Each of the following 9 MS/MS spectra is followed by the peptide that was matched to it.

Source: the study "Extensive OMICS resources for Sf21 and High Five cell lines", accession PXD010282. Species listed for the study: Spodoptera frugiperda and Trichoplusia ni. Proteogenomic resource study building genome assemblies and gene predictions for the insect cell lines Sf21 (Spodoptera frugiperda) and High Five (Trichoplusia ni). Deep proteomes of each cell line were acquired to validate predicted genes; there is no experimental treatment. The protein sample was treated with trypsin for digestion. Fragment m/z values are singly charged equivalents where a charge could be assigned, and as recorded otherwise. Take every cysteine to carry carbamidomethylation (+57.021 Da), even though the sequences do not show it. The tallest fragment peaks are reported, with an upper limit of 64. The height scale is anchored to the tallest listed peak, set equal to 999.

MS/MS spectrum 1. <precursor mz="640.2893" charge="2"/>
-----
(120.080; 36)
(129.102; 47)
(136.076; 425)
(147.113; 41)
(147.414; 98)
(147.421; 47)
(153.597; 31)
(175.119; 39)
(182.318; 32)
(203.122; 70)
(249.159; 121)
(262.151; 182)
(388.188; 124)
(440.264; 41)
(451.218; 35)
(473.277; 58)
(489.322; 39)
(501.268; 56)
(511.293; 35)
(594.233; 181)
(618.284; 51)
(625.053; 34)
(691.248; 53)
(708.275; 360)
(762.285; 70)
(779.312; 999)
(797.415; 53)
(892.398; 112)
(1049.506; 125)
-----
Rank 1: [Gln->pyro-Glu]-QIYIANCGDSR (confidence 0.99)
Mass error: -1.7 ppm | Matched intensity: 74% | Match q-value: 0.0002 | Measured neutral mass: 1278.564 Da
Peak assignments: y7 779.31, imm(Y) 136.08, y6 708.28, y2 262.15, y5 594.23, b3 388.19, y8 892.40, y7-NH3 762.29, a4 473.28, b4 501.27, y6-NH3 691.25, y1 175.12

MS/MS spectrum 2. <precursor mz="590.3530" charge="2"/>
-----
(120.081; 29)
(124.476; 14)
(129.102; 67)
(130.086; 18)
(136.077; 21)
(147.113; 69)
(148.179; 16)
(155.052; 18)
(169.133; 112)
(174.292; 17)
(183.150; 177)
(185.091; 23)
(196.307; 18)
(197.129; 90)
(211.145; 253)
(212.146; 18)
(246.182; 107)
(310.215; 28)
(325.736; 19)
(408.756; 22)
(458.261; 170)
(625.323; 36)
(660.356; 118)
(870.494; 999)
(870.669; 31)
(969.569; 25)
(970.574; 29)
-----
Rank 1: IPVPITTPDVK (confidence 0.99)
Mass error: +0.3 ppm | Matched intensity: 90% | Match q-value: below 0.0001 | Measured neutral mass: 1178.691 Da
Peak assignments: y8 870.49, b2 211.15, a2 183.15, y4 458.26, y6 660.36, int. PV-CO 169.13, y2 246.18, int. PV 197.13, y1 147.11, y1-H2O 129.10, int. PITTPD 625.32, y9 M+1 970.57, b3 310.22, y9 969.57, y1-NH3 130.09

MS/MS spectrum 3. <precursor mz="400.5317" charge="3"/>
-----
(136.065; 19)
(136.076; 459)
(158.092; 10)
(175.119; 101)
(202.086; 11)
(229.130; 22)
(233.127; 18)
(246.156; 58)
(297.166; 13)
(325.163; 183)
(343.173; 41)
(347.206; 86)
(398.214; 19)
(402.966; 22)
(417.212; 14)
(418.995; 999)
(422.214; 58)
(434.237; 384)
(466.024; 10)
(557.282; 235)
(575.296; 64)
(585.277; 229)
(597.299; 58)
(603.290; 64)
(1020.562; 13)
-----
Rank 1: EGRPYYSTAR (confidence 0.99)
Mass error: +0.2 ppm | Matched intensity: 57% | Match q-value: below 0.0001 | Measured neutral mass: 1198.573 Da
Peak assignments: imm(Y) 136.08, y4 434.24, b5-H2O 585.28, b3-H2O 325.16, y1 175.12, y3 347.21, a5 575.30, b5 603.29, y2 246.16, y5 597.30, b4-H2O 422.21, b3 343.17, y2-NH3 229.13, y4-NH3 417.21, y1-NH3 158.09

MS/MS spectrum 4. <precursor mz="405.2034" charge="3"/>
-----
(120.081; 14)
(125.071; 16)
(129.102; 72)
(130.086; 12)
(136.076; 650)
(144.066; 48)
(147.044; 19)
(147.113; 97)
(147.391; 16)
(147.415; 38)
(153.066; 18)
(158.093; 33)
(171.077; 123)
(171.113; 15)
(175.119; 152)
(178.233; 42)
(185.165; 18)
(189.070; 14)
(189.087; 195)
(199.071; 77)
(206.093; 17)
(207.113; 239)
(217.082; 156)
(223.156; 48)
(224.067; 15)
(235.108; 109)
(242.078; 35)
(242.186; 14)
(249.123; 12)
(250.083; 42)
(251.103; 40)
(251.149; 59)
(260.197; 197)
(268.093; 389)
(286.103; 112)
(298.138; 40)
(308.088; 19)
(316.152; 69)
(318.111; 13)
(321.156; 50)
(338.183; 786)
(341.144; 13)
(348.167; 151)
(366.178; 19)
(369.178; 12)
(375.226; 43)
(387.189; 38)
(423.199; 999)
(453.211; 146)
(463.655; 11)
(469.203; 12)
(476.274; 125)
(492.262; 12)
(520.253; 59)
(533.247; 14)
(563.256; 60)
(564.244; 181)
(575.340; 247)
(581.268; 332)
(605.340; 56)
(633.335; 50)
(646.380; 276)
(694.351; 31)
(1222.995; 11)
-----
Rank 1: HLDGPIQDYR (confidence 0.99)
Mass error: -0.3 ppm | Matched intensity: 55% | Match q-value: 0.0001 | Measured neutral mass: 1212.588 Da
Peak assignments: b4 423.20, y2 338.18, imm(Y) 136.08, y4 581.27, y4-NH3 564.24, y1 175.12, b3-H2O 348.17, y3 453.21, y4-H2O 563.26, b2 251.15, b5 520.25, a6 605.34, y2-NH3 321.16, b6 633.34, a2 223.16, y1-NH3 158.09, y5 694.35, b3 366.18

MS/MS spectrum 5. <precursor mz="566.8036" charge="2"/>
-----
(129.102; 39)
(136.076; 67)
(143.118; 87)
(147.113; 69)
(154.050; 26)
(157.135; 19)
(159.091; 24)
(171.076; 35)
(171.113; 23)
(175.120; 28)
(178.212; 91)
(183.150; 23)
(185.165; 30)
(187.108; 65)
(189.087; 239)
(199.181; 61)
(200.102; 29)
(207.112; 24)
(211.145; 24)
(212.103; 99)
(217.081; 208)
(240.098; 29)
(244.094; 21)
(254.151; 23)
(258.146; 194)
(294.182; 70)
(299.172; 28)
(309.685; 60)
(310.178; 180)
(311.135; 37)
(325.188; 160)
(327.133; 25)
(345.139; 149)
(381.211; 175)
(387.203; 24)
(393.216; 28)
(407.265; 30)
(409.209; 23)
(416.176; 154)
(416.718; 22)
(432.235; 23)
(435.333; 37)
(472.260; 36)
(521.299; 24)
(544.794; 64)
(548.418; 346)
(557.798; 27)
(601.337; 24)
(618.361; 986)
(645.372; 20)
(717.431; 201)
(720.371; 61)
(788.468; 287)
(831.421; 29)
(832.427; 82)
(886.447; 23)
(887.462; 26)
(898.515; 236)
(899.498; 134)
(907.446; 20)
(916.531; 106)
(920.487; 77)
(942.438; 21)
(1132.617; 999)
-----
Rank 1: SEQAVPNLFK (confidence 0.99)
Mass error: +0.2 ppm | Matched intensity: 49% | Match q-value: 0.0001 | Measured neutral mass: 1131.593 Da
Peak assignments: y5 618.36, y7 788.47, a2 189.09, b2 217.08, y6 717.43, int. PNL 325.19, b4 416.18, b3 345.14, y8-NH3 899.50, y8 916.53, int. PN 212.10, int. AV-CO 143.12, y2 294.18, y1 147.11, y5++ 309.69, y1-H2O 129.10, y3 407.27, int. QA 200.10, int. QAV 299.17, prec-H2O++ 557.80, b3-H2O 327.13, y5-NH3 601.34, int. AV 171.11

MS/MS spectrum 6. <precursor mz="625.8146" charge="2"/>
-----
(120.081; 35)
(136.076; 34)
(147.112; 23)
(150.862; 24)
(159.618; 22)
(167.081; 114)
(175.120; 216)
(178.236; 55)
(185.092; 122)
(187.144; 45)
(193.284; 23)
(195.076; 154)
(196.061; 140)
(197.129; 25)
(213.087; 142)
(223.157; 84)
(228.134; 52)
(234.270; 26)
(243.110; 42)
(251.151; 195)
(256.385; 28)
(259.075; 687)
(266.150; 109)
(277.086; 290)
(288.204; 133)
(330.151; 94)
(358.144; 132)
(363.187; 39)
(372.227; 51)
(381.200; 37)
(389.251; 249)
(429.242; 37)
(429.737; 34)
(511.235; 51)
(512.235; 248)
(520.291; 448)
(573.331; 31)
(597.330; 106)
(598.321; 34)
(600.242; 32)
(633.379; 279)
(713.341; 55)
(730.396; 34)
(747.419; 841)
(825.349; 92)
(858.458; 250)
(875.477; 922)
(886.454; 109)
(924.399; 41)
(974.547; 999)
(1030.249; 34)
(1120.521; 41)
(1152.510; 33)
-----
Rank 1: EM[Oxidation]VQNLMTIR (confidence 0.99)
Mass error: -1.0 ppm | Matched intensity: 71% | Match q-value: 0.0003 | Measured neutral mass: 1249.615 Da
Peak assignments: y8 974.55, y7 875.48, y6 747.42, b2-H2O 259.08, y4 520.29, b2 277.09, y5 633.38, y7-NH3 858.46, y3 389.25, y1 175.12, b2-CH4SO 213.09, y2 288.20, b3-H2O 358.14, int. VQ 228.13, y3-NH3 372.23, int. QN 243.11, y7-H2O++ 429.24, y6-NH3 730.40, b5-H2O 600.24

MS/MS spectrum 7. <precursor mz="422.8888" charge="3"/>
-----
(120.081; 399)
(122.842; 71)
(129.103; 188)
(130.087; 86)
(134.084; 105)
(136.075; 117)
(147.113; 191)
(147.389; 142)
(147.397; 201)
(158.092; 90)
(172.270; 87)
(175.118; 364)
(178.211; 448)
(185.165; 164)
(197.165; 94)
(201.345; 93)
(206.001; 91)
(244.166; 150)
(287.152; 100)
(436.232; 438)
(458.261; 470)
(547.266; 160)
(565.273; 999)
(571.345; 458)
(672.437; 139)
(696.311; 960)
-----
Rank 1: KTEVLMENFR (confidence 0.99)
Mass error: +0.6 ppm | Matched intensity: 64% | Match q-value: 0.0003 | Measured neutral mass: 1265.645 Da
Peak assignments: y4 565.27, y5 696.31, b4 458.26, b5 571.35, y3 436.23, imm(F) 120.08, y1 175.12, y4-H2O 547.27, y1-NH3 158.09

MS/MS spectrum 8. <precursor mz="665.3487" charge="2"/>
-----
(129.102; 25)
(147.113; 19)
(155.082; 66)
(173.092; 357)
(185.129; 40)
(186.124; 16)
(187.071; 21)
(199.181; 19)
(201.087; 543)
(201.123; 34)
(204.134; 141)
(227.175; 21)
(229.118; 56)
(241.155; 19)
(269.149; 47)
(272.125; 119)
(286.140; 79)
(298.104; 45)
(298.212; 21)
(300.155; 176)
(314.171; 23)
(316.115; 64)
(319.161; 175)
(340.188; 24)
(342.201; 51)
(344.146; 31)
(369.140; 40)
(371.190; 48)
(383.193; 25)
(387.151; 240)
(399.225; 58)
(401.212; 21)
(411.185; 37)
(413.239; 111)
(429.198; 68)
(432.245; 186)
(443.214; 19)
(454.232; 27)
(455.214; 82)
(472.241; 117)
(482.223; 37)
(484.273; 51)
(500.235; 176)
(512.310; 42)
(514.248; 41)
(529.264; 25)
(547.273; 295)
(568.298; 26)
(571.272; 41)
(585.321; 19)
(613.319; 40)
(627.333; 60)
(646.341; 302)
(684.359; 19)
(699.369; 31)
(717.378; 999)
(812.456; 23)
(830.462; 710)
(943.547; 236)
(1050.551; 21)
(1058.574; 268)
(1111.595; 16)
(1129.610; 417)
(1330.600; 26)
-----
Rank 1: AEADLIAVDLDGK (confidence 0.99)
Mass error: +0.4 ppm | Matched intensity: 90% | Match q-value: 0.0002 | Measured neutral mass: 1328.683 Da
Peak assignments: y7 717.38, y8 830.46, b2 201.09, y11 1129.61, a2 173.09, y6 646.34, y5 547.27, y10 1058.57, b4 387.15, y9 943.55, y4 432.25, b5 500.24, int. ADL 300.16, y3 319.16, y2 204.13, b3 272.13, a5 472.24, int. ADLI 413.24, int. AVD 286.14, int. EADL 429.20, int. EAD 316.12, int. IAVD 399.23, int. DL 229.12, int. DLI 342.20, int. EAD-H2O 298.10, b4-H2O 369.14, b6 613.32, int. IA 185.13, b5-H2O 482.22, int. DL-CO 201.12, int. DLD 344.15, y7-H2O 699.37, y5-H2O 529.26, y1-H2O 129.10, y8-H2O 812.46, int. LI 227.18, int. AD 187.07, int. LIA 298.21, b7 684.36, int. LI-CO 199.18, int. VDLD 443.21, a6 585.32, y1 147.11, y2-H2O 186.12, y11-H2O 1111.60

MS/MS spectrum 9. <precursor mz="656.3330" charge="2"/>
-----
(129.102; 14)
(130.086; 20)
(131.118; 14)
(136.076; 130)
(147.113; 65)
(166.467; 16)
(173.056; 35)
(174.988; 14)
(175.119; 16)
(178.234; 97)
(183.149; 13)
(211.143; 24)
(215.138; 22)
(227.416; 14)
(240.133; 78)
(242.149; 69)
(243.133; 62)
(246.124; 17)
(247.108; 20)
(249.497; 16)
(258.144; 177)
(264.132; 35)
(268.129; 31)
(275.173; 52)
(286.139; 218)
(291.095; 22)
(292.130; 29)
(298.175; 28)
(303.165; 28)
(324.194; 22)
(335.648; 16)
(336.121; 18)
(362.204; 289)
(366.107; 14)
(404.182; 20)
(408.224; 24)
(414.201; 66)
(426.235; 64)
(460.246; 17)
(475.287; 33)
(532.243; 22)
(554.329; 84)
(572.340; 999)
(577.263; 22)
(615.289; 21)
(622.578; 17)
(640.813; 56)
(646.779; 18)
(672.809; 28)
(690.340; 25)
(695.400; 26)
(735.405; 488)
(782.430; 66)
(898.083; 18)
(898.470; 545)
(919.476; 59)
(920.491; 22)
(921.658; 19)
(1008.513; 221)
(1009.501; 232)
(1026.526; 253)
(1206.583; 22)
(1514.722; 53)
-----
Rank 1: DGLQYYPLSQK (confidence 0.99)
Mass error: +0.6 ppm | Matched intensity: 80% | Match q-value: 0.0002 | Measured neutral mass: 1310.651 Da
Peak assignments: y5 572.34, y7 898.47, y6 735.41, y3 362.20, y8 1026.53, y8-NH3 1009.50, y8-H2O 1008.51, b3 286.14, a3 258.14, imm(Y) 136.08, y5-H2O 554.33, int. LQ 242.15, b4 414.20, y1 147.11, int. PLSQ 426.24, y2 275.17, int. QY-CO 264.13, b2 173.06, y4 475.29, b3-H2O 268.13, int. QY 292.13, int. PLS 298.18, int. PL 211.14, b5 577.26, y1-NH3 130.09, y1-H2O 129.10, int. PL-CO 183.15